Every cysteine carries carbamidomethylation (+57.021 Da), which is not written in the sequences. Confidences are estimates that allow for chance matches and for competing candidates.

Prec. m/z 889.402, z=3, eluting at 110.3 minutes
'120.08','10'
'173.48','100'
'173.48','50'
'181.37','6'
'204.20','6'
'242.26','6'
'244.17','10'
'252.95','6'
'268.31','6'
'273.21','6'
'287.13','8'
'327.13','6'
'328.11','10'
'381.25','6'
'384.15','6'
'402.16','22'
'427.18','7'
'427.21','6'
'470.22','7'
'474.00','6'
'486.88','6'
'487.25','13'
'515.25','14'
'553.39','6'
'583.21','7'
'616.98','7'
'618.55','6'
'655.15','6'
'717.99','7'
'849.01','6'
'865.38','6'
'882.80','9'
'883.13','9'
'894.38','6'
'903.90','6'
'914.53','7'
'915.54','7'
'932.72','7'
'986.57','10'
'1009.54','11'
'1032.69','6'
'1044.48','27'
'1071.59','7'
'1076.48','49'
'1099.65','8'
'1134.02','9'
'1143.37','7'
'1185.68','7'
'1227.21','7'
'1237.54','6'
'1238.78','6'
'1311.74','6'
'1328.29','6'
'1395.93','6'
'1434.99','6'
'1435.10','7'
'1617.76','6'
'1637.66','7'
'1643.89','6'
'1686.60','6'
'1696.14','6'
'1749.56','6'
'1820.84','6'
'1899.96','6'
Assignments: 1237.54 -> y10, 1076.48 -> y18++, 287.13 -> b3 +TGQ, 402.16 -> b4 +D, 515.25 -> b5 +I, 1044.48 -> y18-CH4SO++, 384.15 -> b4-H2O, 487.25 -> a5, 120.08 -> immonium F
Putative peptide: TGQDIPDDVVM(+15.99)EICQHSNFLGM(+15.99)K - 60%
Precursor neutral mass: 2665.184 Da

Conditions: The specimen is from Chlamydomonas reinhardtii. The sample: material: soluble secretome of mating gametes; extract: SDS-PAGE gel slice, tryptic digest. The proteins were cleaved with trypsin. Spectra were acquired by HCD fragmentation; the instrument was Orbitrap Fusion.